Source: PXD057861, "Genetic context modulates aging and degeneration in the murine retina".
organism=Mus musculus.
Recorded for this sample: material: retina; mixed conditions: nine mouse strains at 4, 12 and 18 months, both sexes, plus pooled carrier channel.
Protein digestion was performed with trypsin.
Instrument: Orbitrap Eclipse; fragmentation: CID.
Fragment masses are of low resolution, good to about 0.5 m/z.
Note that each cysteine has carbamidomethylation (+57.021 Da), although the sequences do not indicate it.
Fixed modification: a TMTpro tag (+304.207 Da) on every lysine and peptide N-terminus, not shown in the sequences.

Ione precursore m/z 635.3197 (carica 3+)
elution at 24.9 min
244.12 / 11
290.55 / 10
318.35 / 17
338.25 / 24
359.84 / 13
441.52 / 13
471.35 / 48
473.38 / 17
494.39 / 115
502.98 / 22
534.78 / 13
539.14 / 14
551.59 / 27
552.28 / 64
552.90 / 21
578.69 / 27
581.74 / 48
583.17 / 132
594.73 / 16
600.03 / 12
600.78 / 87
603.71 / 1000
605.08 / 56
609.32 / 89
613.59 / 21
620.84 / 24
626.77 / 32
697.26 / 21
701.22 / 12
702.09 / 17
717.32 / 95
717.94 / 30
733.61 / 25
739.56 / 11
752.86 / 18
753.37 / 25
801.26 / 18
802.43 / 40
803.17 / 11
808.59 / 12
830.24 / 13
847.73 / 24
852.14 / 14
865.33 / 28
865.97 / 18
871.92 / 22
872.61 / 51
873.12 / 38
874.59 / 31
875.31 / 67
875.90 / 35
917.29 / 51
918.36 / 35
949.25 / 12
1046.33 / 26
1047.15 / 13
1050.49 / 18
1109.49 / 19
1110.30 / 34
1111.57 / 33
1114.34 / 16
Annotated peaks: 471.35 (y4), 802.43 (y7), 917.29 (y8), 872.61 (b5), 494.39 (b6++), 717.32 (b10++), 583.17 (y5-NH3), 918.36 (y8 iso1)
Sequence: REQPGDDTTEAPQR
Confidence in the match: confident
Modified residues: only the fixed ones; Molecular formula: C71[13C]7H127N23[15N]2O30; Precursor error: +0.9 ppm; Share of listed intensity explained: 19%; Backbone bonds with an ion: 4 of 13; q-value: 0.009